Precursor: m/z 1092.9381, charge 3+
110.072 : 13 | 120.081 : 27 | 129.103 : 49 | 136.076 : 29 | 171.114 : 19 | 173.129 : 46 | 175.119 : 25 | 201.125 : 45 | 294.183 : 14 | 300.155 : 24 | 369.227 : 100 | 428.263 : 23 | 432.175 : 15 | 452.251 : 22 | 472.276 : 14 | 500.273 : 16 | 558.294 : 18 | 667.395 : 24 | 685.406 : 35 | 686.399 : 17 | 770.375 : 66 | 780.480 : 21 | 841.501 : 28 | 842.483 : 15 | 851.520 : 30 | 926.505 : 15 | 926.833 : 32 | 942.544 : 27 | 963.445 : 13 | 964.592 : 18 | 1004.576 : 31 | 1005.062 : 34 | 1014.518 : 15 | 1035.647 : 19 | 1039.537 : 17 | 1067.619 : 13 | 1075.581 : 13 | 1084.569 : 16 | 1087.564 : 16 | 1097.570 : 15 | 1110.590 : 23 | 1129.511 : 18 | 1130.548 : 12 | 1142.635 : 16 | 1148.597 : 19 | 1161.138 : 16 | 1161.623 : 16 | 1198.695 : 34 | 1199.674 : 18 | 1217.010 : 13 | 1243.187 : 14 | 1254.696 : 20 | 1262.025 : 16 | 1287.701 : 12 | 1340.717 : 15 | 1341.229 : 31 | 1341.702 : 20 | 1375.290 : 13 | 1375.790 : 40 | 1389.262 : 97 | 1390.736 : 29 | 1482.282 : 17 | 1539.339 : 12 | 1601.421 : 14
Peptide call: TVLGEPPVYTPDPKDIQDIYALALNALPPR
Confidence: 0.90
Other possibilities: n/a
Molecular formula: C151H238N36O45
Calculated monoisotopic mass: 3275.7442 Da
Mass error: +14.7 ppm
Share of listed intensity explained: 48%
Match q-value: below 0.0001
Protein match: Late competence development protein ComFB (DVU_2489, Q728W3)
Order not fixed by the main ion series: T1-V2, G4-E5, P7-Y9, P11-D12, P13-I19, N25-L27
Peak assignments:
- 175.12: y1
- 369.23: y3
- 667.40: y6
- 780.48: y7
- 851.52: y8
- 964.59: y9
- 1035.65: y10
- 1198.70: y11
- 1004.58: y18++
- 1110.59: y20++
- 1161.14: y21++
- 1340.72: y24++
- 1389.26: y25++
- 1482.28: y27++
- 201.13: b2
- 500.27: b5
- 1039.54: b10-H2O
- 1148.60: b21-NH3++
- 173.13: a2
- 472.28: a5
- 294.18: internal PPV
- 300.16: internal LGE
- 558.29: internal PPVYT
- 136.08: imm Y
- 1341.23: y24++ M+1

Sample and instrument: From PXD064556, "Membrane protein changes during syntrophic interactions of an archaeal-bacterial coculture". The study's record names Nitratidesulfovibrio vulgaris str. Hildenborough and Methanococcus maripaludis S2. Proteins were proteolysed with trypsin. The fragmentation method was HCD, and the measurements were made on Orbitrap Exploris 480.